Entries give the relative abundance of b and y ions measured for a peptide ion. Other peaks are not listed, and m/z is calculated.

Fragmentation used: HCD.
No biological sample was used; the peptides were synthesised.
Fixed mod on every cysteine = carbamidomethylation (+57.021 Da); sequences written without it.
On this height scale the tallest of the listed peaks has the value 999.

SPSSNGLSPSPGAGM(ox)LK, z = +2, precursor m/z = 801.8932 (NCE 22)
1456.674 40 = b16
1418.694 33 = y15
1343.590 17 = b15
1331.662 47 = y14
1244.630 84 = y13
1139.533 45 = b13
1130.587 161 = y12
1073.566 79 = y11
960.482 783 = y10
914.421 180 = b10
873.450 999 = y9
776.397 44 = y8
758.377 105 = y16++
730.337 473 = b8
709.851 92 = y15++
689.365 353 = y7
666.335 68 = y14++
643.305 353 = b7
592.312 20 = y6
535.291 13 = y5
530.221 55 = b6
473.199 141 = b5
464.254 76 = y4
407.232 17 = y3
359.156 48 = b4
272.124 49 = b3
260.197 29 = y2
185.092 49 = b2
147.113 46 = y1

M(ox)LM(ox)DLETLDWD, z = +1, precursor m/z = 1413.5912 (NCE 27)
1094.474 360 = b9
866.363 370 = b7
765.316 631 = b6
636.273 707 = b5
523.189 999 = b4
408.162 343 = b3

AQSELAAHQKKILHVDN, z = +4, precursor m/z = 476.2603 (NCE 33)
1094.632 58 = y9
966.573 82 = y8
851.965 45 = y15++
838.478 102 = y7
808.449 102 = y14++
743.928 984 = y13++
710.383 132 = y6
687.386 999 = y12++
651.867 533 = y11++
616.349 430 = y10++
597.299 189 = y5
568.313 360 = y15+++
547.819 65 = y9++
539.302 146 = y14+++
496.288 219 = y13+++
484.215 276 = y4
458.593 102 = y12+++
434.914 34 = y11+++
419.743 38 = y7++
416.178 30 = b4
411.235 68 = y10+++
347.156 110 = y3
287.135 60 = b3
248.088 367 = y2
200.103 848 = b2
133.061 593 = y1

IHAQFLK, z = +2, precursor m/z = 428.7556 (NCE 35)
597.314 108 = b5
450.246 999 = b4
322.187 512 = b3
268.166 81 = y4++
260.197 381 = y2
251.150 855 = b2
147.113 816 = y1

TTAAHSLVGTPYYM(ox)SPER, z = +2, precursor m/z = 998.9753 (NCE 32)
1652.774 137 = y14
1596.736 159 = b15
1515.715 505 = y13
1428.683 244 = y12
1315.599 553 = y11
1216.530 999 = y10
1058.461 647 = y8
826.891 259 = y14++
798.345 532 = y6
781.420 461 = b8
682.352 336 = b7
569.268 501 = b6
488.246 131 = y4
482.236 247 = b5
401.214 141 = y3
274.140 228 = b3
175.119 164 = y1

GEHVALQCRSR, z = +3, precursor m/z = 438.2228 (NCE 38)
890.463 23 = y7
706.341 20 = y5
578.283 25 = y4
563.799 128 = y9++
495.269 999 = y8++
494.236 41 = b5
445.735 909 = y7++
423.199 37 = b4
418.252 18 = y3
410.216 139 = y6++
353.674 47 = y5++
324.130 236 = b3
289.645 21 = y4++
262.151 74 = y2
187.071 29 = b2
175.119 109 = y1

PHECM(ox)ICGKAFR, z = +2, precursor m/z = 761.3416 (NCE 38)
1287.564 65 = y10
1158.522 82 = y9
851.456 140 = y7
738.372 185 = y6
712.815 121 = y11++
578.341 125 = y5
524.192 24 = b4
521.319 30 = y4
393.224 76 = y3
364.162 112 = b3
322.187 33 = y2
235.119 999 = b2
175.119 197 = y1

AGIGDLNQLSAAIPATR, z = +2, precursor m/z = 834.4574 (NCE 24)
1426.765 34 = y14
1369.743 24 = y13
1254.716 35 = y12
1224.658 179 = b13
1141.632 146 = y11
1111.574 100 = b12
1040.537 32 = b11
1027.589 93 = y10
969.500 30 = b10
899.531 140 = y9
882.468 86 = b9
798.939 17 = y16++
786.447 304 = y8
770.428 46 = y15++
769.384 64 = b8
699.415 95 = y7
641.325 54 = b7
628.378 96 = y6
557.341 129 = y5
527.282 67 = b6
444.257 999 = y4
414.198 73 = b5
347.204 22 = y3
299.171 12 = b4
276.167 16 = y2
242.150 30 = b3
175.119 46 = y1